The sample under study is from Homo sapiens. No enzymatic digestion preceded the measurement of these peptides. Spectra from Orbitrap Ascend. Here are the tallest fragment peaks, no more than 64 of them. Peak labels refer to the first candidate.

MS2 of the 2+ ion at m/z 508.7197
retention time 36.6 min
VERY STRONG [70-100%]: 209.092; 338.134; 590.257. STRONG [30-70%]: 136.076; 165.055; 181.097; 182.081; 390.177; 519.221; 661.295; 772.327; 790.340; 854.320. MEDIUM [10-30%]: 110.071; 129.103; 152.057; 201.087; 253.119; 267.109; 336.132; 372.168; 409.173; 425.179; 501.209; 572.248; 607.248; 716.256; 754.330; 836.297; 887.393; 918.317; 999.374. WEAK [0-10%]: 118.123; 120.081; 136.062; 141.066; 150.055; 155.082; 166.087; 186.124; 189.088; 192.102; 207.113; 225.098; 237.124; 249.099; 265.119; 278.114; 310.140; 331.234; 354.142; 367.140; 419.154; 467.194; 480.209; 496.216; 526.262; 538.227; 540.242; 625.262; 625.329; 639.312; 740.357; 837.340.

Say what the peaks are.
y1+: 166.09
y2+: 253.12
y3+: 390.18
y4+: 519.22
y5+: 590.26
y6+: 661.30
y7+: 790.34
y8+: 887.39
y3-H2O+: 372.17
y4-H2O+: 501.21
y5-H2O+: 572.25
y7-H2O+: 772.33
b2-H2O+: 209.09
b3-H2O+: 338.13
b4-H2O+: 409.17
b5-H2O+: 480.21
internal EA: 201.09
internal HS: 225.10
internal EH-H2O: 249.10
internal EH: 267.11
internal EHS-H2O: 336.13
internal EHS: 354.14
internal AEHS: 425.18
immonium H: 110.07
immonium F: 120.08

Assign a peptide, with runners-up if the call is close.
* EPEAAEHSF, 0.99

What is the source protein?
Chromodomain-helicase-DNA-binding protein 6 (CHD6, Q8TD26), residues 2142 to 2150.

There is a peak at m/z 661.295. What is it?
The ion y6+ gives the peak at m/z 661.295; it corresponds to the last 6 residues (AAEHSF), charge 1+.

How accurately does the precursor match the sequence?
theoretical_mz=508.7196; error=+0.2 ppm.